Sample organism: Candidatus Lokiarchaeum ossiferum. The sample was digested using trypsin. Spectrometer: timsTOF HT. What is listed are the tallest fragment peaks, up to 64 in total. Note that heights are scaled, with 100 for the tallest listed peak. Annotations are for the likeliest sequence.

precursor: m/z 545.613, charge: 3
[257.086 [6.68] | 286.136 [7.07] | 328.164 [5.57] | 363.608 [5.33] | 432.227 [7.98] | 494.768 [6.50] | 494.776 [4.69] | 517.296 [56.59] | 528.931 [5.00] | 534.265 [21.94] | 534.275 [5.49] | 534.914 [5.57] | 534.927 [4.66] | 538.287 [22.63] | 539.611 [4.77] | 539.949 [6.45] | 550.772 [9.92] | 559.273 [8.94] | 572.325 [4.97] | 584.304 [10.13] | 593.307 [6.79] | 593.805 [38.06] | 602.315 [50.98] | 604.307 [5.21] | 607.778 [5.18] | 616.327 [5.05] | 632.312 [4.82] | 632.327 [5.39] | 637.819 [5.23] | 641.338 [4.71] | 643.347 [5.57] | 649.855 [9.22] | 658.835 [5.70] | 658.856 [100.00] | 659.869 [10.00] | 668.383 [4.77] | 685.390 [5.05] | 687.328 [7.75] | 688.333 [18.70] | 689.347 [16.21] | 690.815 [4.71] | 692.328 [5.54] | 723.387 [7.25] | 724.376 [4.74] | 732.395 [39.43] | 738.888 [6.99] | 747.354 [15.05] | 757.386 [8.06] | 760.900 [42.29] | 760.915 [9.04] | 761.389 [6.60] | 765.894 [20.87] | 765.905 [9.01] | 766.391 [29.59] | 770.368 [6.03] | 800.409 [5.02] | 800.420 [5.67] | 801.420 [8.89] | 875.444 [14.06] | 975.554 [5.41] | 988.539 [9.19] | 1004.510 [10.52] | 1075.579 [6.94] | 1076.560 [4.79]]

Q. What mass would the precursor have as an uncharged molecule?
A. 1633.817 Da, from (m/z − 1.00728) × 3.

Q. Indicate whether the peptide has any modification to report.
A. No reportable modification.

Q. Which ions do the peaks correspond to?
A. y12^2 at 658.86, y5 at 517.30, y11^2 at 602.32, y14^2 at 760.90, y13^2 at 732.40, y11-NH3^2 at 593.81, y10^2 at 538.29, y7 at 747.35, y8 at 875.44, b10-H2O^2 at 550.77, y12-H2O^2 at 649.86, y9 at 988.54, b4 at 432.23, y13-H2O^2 at 723.39, y10 at 1075.58, y11-H2O^2 at 593.31, y9^2 at 494.77, prec-NH3^3 at 539.95, y6 at 632.33, prec-H2O^3 at 539.61

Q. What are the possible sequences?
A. NGFIQSLKDDPSVSK (confidence 99%)

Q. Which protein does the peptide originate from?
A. Immunoglobulin G-binding protein A (spa, P38507, Staphylococcus aureus), residues 297 to 311.

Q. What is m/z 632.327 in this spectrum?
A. The peak at m/z 632.327 is assigned to y6, which represents the last 6 residues (DPSVSK), charge 1+.

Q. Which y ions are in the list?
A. y5, y6, y7, y8, y9, y10, y11, y12, y13 and y14.

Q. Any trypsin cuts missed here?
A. Cleavage was missed after K8, for a total of 1.